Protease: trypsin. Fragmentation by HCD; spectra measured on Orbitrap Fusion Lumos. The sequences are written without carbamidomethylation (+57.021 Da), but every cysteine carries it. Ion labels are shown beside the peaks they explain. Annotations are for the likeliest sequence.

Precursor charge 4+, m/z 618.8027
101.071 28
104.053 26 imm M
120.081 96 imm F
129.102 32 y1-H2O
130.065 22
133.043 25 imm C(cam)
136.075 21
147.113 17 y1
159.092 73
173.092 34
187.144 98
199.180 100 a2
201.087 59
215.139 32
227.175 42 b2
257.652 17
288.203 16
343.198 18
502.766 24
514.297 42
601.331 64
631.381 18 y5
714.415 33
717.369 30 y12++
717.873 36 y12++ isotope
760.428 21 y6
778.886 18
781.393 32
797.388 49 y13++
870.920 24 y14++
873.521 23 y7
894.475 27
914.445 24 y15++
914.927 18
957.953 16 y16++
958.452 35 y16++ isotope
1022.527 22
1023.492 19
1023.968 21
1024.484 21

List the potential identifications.
1. LLAEMSSFCGDMEKLETNLRK (confidence 0.99)

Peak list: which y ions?
y1, y5, y6, y7, y12, y13, y14, y15 and y16.

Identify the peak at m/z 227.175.
The peak at m/z 227.175 belongs to b2, i.e. the first 2 residues (LL), charge 1+.